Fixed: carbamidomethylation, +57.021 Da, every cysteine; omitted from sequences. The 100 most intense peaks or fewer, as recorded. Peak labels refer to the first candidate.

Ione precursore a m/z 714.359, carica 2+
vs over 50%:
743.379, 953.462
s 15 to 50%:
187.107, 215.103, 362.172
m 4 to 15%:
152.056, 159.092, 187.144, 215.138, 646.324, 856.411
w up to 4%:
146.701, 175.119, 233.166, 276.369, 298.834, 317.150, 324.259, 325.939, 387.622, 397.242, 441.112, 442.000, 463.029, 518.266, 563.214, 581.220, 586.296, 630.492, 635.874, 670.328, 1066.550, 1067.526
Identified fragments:
y1	175.119
y5	670.328
y6	856.411
y7	953.462
y8	1066.550
b2	215.103
b3	362.172
a2	187.107
immonium W	159.092
Top candidate: DVFLPWFNAYR
Match probability: 0.99
Modified residues: none
Cleavages seen: 6 of 10
Protein: Isoleucine--tRNA ligase, cytoplasmic (iars-1, Q21926)
Residues: 652-662
Measured neutral mass: 1426.703 Da
Order taken from the database: D1-V2, F7-Y10

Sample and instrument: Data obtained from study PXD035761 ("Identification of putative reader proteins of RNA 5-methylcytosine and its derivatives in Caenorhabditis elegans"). Species: Caenorhabditis elegans. RNA pulldown study to find proteins that read 5-methylcytosine (m5C) and its oxidised derivatives (hm5C, hm5Cm, f5C) in C. elegans. Biotinylated RNA baits carrying modified cytosines in single-strand, double-strand and loop contexts were incubated with whole-worm lysates from gravid adults, with beads-only and unmodified-C baits as controls, in biological triplicate. Enzymatic digestion was performed using trypsin. Mass spectrometer used: Q Exactive. The software merged each recognised isotope cluster into one peak at charge 1.